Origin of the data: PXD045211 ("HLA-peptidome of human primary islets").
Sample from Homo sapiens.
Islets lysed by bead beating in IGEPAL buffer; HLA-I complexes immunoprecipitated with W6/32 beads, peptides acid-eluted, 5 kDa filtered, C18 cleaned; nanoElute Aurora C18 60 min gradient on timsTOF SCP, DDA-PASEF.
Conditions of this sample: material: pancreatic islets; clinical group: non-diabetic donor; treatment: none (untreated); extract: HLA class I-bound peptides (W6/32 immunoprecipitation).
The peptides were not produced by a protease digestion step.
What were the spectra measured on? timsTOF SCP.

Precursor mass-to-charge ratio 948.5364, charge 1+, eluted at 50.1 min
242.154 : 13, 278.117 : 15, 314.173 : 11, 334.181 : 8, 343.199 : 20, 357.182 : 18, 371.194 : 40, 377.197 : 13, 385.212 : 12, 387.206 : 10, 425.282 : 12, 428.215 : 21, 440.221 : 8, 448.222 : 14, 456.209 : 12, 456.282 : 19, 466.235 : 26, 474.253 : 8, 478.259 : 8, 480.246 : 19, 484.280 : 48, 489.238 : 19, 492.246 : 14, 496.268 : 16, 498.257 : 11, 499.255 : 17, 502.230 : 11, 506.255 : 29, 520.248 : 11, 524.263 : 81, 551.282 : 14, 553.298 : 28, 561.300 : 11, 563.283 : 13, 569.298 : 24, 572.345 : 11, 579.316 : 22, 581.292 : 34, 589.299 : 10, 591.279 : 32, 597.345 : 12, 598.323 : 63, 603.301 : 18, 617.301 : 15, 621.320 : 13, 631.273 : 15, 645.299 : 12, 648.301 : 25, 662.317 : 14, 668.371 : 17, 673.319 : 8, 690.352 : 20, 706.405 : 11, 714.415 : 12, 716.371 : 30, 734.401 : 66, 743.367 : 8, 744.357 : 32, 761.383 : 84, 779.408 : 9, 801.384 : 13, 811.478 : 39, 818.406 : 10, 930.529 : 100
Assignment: HPAAFPLPV
Confidence in the match: high
Elemental formula: C47H69N11O10
Share of listed intensity explained: 31%
Bonds covered: 6 of 8
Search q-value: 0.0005
Protein match: E3 ubiquitin-protein ligase RNF167 (RNF167, Q9H6Y7)
Residues: 2-10
Organism: Homo sapiens
Measured neutral mass: 947.529 Da
Peak identities: 425.28 -> y4, 572.35 -> y5, 714.42 -> y7, 811.48 -> y8, 377.20 -> b4, 524.26 -> b5, 621.32 -> b6, 734.40 -> b7, 506.26 -> b5-H2O, 603.30 -> b6-H2O, 496.27 -> a5, 706.41 -> a7, 930.53 -> parent-H2O, 387.21 -> int(PAAF), 597.35 -> int(PAAFPL)